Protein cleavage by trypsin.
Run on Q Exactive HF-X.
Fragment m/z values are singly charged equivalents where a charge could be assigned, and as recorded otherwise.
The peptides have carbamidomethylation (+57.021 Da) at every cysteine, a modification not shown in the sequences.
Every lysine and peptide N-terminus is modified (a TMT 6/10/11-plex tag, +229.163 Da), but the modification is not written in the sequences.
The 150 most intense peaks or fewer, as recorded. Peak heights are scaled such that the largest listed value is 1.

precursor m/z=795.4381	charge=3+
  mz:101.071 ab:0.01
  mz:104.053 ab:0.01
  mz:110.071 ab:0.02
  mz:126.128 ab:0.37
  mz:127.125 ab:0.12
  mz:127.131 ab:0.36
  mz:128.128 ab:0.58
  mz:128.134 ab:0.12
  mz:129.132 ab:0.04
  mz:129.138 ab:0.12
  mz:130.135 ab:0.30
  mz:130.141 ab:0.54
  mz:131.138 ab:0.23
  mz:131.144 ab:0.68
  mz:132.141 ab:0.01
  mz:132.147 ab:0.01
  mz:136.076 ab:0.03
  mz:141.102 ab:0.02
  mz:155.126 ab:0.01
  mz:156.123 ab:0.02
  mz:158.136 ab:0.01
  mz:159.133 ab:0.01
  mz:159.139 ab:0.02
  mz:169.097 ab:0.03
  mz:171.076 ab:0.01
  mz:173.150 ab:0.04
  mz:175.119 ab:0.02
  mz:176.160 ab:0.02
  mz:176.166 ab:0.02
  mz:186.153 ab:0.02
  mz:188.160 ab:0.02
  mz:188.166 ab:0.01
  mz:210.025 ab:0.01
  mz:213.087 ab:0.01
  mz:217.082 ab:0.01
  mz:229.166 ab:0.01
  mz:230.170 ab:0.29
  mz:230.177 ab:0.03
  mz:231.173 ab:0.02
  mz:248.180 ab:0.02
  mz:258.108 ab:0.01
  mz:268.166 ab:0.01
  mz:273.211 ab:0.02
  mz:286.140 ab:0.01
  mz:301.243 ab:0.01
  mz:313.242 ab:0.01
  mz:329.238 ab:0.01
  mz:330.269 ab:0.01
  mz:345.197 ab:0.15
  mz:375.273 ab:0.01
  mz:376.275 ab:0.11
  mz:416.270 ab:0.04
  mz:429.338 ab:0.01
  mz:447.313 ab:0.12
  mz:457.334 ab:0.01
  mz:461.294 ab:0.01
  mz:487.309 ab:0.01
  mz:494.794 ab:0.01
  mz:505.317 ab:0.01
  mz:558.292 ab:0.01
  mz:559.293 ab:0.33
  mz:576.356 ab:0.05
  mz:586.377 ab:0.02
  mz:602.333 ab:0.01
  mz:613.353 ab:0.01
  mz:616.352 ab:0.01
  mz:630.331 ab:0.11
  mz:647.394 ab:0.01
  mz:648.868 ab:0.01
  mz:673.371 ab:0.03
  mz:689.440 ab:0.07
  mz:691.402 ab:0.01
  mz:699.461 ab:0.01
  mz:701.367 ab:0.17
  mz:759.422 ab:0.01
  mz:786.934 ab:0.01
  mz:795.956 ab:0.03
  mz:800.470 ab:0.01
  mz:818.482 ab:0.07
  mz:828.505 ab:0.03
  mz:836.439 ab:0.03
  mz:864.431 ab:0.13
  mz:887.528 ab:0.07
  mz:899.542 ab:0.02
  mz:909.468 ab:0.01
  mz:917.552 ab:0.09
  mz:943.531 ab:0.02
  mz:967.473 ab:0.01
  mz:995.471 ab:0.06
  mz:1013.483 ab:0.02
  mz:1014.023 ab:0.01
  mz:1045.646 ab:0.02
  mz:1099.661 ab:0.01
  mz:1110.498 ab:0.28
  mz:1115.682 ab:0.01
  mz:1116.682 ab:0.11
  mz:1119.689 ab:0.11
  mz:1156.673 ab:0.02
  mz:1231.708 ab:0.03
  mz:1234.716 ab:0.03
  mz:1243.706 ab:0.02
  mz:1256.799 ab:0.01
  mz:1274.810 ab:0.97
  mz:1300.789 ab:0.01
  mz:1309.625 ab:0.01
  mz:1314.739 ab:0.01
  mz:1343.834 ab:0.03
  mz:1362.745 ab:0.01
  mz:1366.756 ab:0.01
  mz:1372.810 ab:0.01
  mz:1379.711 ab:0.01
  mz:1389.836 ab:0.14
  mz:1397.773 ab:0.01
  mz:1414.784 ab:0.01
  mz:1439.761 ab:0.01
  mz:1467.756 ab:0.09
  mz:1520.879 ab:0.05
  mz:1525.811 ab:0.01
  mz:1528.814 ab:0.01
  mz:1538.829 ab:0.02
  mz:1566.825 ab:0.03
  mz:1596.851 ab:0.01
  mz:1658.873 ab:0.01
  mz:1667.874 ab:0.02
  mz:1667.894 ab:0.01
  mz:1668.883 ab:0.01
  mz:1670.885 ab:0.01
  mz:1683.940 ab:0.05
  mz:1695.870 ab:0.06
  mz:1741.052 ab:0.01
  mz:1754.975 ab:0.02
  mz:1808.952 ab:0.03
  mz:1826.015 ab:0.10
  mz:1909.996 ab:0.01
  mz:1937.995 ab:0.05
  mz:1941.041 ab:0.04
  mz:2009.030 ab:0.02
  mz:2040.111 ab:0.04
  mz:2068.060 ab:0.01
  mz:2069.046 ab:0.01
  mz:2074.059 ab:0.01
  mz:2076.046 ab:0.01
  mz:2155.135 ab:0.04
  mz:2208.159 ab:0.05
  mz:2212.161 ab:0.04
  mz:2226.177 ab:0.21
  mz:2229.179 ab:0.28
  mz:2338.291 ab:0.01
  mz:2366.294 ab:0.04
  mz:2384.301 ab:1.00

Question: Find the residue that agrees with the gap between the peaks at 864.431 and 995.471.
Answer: It works out to 131.040, which fits methionine (M) (residue mass 131.040).

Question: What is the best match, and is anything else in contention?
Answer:
* DVDAAYMN(deam)KVELEAK | 0.99

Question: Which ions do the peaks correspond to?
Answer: 104.053 = imm. M, 126.128 = reporter, 127.125 = reporter, 127.131 = reporter, 128.128 = reporter, 128.134 = reporter, 129.132 = reporter, 129.138 = reporter, 130.135 = reporter, 130.141 = reporter, 131.138 = reporter, 131.144 = reporter, 132.141 = reporter 13C, 132.147 = reporter 13C, 136.076 = imm. Y, 230.170 = cleaved tag, 231.173 = cleaved tag 13C, 258.108 = int DAA, 286.140 = int VDA, 345.197 = b1, 376.275 = y1, 416.270 = a2, 429.338 = int KV-CO, 447.313 = y2, 457.334 = int KV, 559.293 = b3, 576.356 = y3, 586.377 = int KVE, 602.333 = a4, 630.331 = b4, 673.371 = a5, 689.440 = y4, 699.461 = int KVEL, 701.367 = b5, 800.470 = y5-H2O, 818.482 = y5, 836.439 = a6, 864.431 = b6, 899.542 = y6-H2O, 917.552 = y6, 967.473 = a7, 995.471 = b7, 1110.498 = b8, 1256.799 = y7-H2O, 1274.810 = y7, 1372.810 = y8-NH3, 1389.836 = y8, 1439.761 = a9, 1467.756 = b9, 1520.879 = y9, 1538.829 = a10, 1566.825 = b10, 1667.874 = a11, 1668.883 = a11 13C, 1683.940 = y10, 1695.870 = b11, 1754.975 = y11, 1808.952 = b12, 1826.015 = y12, 1909.996 = a13, 1937.995 = b13, 1941.041 = y13, 2009.030 = b14, 2040.111 = y14, 2384.301 = precursor